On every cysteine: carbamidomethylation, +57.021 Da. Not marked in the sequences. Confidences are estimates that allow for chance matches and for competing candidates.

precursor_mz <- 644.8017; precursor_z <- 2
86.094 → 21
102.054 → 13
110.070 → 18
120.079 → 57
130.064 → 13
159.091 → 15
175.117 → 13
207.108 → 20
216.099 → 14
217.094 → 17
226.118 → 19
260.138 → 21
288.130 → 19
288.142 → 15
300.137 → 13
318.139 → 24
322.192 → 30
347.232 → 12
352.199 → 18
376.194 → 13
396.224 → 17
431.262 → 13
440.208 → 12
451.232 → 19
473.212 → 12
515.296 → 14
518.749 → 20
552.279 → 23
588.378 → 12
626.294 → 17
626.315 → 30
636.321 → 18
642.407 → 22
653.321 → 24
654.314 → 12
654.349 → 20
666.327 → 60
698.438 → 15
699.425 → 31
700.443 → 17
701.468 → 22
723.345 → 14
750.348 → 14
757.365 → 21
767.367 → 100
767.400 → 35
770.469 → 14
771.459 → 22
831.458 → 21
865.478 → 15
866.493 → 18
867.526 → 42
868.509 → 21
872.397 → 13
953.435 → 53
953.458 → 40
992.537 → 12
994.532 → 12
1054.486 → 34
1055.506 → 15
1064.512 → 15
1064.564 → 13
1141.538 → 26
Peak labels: y1 at 175.117; y2 at 322.192; y3 at 451.232; y4 at 552.279; y5 at 666.327; y6 at 767.367; y7 at 953.458; y8 at 1054.486; y9 at 1141.538; y6-NH3 at 750.348; y8-H2O²⁺ at 518.749; b2-H2O at 217.094; b3-H2O at 318.139; imm(E) at 102.054; imm(F) at 120.079; imm(W) at 159.091
Top candidate: FSTWTNTEFR, 0.99
Modified residues: none; Monoisotopic mass: 1287.5884 Da; Precursor mass error: +0.3 ppm; Matched intensity: 36%; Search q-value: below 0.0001; Protein match: Epoxide hydrolase 1 (EPHX1, P07099); Observed mass: 1287.589 Da; Order not shown by the fragments: none

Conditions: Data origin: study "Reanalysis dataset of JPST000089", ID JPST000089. Material from Homo sapiens was analysed. Proteolytic enzyme: trypsin. Mass spectrometer: TripleTOF 5600.